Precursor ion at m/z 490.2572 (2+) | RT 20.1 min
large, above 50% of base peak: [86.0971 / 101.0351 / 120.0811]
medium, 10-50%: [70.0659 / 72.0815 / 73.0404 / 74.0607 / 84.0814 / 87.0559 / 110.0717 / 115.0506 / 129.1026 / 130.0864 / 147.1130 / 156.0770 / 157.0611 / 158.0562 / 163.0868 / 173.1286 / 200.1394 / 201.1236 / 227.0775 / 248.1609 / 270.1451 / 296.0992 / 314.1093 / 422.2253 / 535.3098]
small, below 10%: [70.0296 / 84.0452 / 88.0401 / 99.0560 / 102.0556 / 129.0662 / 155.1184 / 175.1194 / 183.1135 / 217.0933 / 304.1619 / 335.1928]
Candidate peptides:
* [Carbamyl]-GGSSLLSSTK [very likely]
Modified residues: carbamylation on the N-terminus
Elemental formula: C39H70N12O17
Theoretical neutral mass: 978.4982 Da
Precursor mass error: +1.7 ppm
Cleavages seen: 7 of 9
Observed mass: 978.500 Da
Order not shown by the fragments: S3-L5
Ion assignments:
imm(L/I)	86.0971
b1	101.0351
b2	158.0562
y1	147.1130
imm(K-NH3)	84.0814
y4	422.2253
y1-H2O	129.1026
y5	535.3098
imm(T)	74.0607
int SL-CO	173.1286
y1-NH3	130.0864
a1	73.0404
y2	248.1609
b4-H2O	314.1093
b3-H2O	227.0775
int SL	201.1236
a3	217.0933
y3	335.1928
int SL-H2O	183.1135

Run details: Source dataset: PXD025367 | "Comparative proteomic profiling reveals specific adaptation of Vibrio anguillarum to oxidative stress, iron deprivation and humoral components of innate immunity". Conditions of this sample: organism: Vibrio anguillarum. Protease for the digest: trypsin. Instrument: Q Exactive (fragmentation by HCD).